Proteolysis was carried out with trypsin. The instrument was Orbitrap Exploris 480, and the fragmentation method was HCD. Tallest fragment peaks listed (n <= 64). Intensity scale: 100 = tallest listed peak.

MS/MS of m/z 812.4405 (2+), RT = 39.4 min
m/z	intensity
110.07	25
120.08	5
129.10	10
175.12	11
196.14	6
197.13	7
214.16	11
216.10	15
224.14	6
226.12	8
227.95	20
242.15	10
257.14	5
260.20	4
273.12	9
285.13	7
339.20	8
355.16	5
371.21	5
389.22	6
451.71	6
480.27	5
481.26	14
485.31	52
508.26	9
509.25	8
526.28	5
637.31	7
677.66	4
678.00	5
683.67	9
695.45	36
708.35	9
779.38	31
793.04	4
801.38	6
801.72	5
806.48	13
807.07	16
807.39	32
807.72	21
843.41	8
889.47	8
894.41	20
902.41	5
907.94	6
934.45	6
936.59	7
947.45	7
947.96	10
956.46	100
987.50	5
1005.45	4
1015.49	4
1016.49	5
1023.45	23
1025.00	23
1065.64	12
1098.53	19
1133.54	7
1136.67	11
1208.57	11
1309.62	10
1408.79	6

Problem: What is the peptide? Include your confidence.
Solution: SQGSQAELQPLPQLK
Confidence: firm

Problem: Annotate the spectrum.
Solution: y(1)-H2O (129.10), b(2) (216.10), y(2) (260.20), b(3) (273.12), int LQP (339.20), y(4) (485.31), y(6) (695.45), b(8) (801.38), y(7)-NH3 (806.48), y(8) (936.59), y(9) (1065.64), y(10) (1136.67), y(13) (1408.79)

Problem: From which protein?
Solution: Serine/threonine-protein phosphatase 2A 56 kDa regulatory subunit (Ppp2r5a, A0AAX6PJ48, Heterocephalus glaber), residues 50 to 64.

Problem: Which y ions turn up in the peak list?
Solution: y2, y4, y6, y8, y9, y10 and y13.

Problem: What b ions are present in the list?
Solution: b2, b3 and b8.

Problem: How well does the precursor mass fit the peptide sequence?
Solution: We calculate m/z 812.4387, so the error is +2.3 ppm.